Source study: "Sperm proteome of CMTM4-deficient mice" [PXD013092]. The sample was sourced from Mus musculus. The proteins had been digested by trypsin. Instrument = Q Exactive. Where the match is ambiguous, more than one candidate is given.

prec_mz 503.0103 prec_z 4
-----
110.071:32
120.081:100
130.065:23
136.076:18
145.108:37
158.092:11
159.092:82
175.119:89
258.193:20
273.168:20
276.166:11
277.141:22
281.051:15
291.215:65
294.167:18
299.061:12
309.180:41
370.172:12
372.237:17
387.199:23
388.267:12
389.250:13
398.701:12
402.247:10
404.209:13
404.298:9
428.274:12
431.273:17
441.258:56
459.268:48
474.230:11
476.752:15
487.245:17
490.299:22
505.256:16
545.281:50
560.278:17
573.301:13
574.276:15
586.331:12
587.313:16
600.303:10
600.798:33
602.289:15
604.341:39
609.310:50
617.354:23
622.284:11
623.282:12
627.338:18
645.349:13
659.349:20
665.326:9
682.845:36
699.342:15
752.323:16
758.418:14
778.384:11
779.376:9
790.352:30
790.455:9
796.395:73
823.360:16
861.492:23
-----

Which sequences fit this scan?
#1 (itraq4)-LNSWFQHRPPGASPDR 99%

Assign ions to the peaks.
- y1, 175.119
- y3, 387.199
- y4, 474.230
- y6, 602.289
- y7, 699.342
- y8, 796.395
- y8(2+), 398.701
- y9(2+), 476.752
- y10(2+), 545.281
- y11(2+), 609.310
- y12(2+), 682.845
- b1, 258.193
- b2, 372.237
- b3, 459.268
- b4, 645.349
- y1-17, 158.092
- y3-17, 370.172
- y8-18, 778.384
- y11-18(2+), 600.303
- y11-17(2+), 600.798
- b3-18, 441.258
- b4-18, 627.338
- a3, 431.273
- a4, 617.354
- internal HR, 294.167
- immonium H, 110.071
- immonium F, 120.081
- immonium W, 159.092
- tag ion, 145.108

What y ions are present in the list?
y1, y3, y4, y6, y7, y8, y9, y10, y11 and y12.

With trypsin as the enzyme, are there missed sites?
It has none.

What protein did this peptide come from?
Mannosyl-oligosaccharide glucosidase (Mogs, Q80UM7), residues 280 to 295.

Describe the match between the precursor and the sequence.
Computed m/z 503.0110, giving -1.4 ppm error.